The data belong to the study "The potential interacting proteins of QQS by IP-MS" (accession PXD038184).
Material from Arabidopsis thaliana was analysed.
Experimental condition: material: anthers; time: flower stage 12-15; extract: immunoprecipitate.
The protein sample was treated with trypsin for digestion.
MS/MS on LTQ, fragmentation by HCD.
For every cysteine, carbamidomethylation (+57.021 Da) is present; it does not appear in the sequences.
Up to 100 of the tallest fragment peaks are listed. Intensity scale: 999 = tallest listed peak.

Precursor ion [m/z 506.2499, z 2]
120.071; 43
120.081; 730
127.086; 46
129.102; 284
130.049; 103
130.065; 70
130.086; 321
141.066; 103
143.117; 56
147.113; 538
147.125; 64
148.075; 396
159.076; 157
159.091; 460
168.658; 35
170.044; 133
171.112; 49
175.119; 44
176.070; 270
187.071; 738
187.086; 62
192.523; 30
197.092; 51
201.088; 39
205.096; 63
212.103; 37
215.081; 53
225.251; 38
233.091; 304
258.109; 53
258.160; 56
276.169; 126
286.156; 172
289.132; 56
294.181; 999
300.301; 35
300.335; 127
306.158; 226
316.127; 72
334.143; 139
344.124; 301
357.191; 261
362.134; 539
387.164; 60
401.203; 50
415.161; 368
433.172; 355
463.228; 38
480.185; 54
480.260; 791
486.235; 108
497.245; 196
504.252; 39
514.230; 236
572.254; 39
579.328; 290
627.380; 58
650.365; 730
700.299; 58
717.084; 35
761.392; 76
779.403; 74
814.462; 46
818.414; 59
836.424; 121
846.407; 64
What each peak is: 147.113 y1; 294.181 y2; 480.260 y3; 579.328 y4; 650.365 y5; 779.403 y6; 836.424 y7; 176.070 b1; 233.091 b2; 362.134 b3; 433.172 b4; 129.102 y1-H2O; 130.086 y1-NH3; 276.169 y2-H2O; 463.228 y3-NH3; 761.392 y6-H2O; 818.414 y7-H2O; 215.081 b2-H2O; 344.124 b3-H2O; 415.161 b4-H2O; 514.230 b5-H2O; 148.075 a1; 205.096 a2; 334.143 a3; 497.245 precursor-H2O++; 143.117 AV-CO internal; 159.076 GE-CO internal; 171.112 AV internal; 187.071 GE internal; 201.088 EA internal; 258.109 GEA internal; 258.160 VW-CO internal; 286.156 VW internal; 357.191 AVW internal; 486.235 EAVW internal; 120.081 F immonium; 159.091 W immonium
Peptide candidates:
1. (+27.99)-FGEAVWFK (0.90)
Formula: C51H66N10O12; Precursor mass error: -0.9 ppm; Explained intensity: 85%; Backbone bonds with an ion: 7 of 7; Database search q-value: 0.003